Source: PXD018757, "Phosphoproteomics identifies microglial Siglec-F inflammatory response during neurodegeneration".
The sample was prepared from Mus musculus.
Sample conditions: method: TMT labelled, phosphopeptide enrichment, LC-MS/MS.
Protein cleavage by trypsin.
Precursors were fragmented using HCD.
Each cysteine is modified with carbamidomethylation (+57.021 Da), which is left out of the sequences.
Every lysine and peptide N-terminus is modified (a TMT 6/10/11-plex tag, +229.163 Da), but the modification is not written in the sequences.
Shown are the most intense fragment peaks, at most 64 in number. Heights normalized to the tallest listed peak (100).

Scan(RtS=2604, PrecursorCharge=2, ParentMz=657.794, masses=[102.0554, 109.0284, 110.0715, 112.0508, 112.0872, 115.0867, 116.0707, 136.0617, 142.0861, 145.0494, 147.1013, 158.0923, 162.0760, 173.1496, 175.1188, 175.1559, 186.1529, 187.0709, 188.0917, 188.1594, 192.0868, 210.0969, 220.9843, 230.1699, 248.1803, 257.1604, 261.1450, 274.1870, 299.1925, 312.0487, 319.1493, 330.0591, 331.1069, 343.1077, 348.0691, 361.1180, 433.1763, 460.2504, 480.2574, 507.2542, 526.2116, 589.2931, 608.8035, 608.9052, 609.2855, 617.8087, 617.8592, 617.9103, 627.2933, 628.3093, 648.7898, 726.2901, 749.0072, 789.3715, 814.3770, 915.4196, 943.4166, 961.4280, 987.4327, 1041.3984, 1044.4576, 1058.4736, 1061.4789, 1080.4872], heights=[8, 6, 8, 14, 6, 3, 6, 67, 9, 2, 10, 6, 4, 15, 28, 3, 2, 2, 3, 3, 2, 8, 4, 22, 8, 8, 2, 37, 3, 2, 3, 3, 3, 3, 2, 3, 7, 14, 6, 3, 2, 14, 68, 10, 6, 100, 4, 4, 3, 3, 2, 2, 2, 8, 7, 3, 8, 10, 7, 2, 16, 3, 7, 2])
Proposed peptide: S(+79.97)EAEEGEVR, near certain
Share of listed intensity explained: 38%
Source protein: Band 4.1-like protein 1 (Epb41l1, Q9Z2H5)
Location: 466-474
Species: Mus musculus
Observed mass: 1313.573 Da
Residues whose order the peaks leave open: S1-E2, A3-E4, G6-E7
Fragment assignments:
102.0554: immonium E
112.0872: immonium R-NH3
158.0923: y1-NH3
175.1188: y1
230.1699: intact tag
257.1604: y2-NH3
274.1870: y2
460.2504: y4
526.2116: b2
589.2931: y5
608.8035: precursor-H3PO4(2+)
628.3093: b4-H3PO4
648.7898: precursor-H2O(2+)
726.2901: b4
789.3715: y7
814.3770: b6-H3PO4
943.4166: b7-H3PO4
1041.3984: b7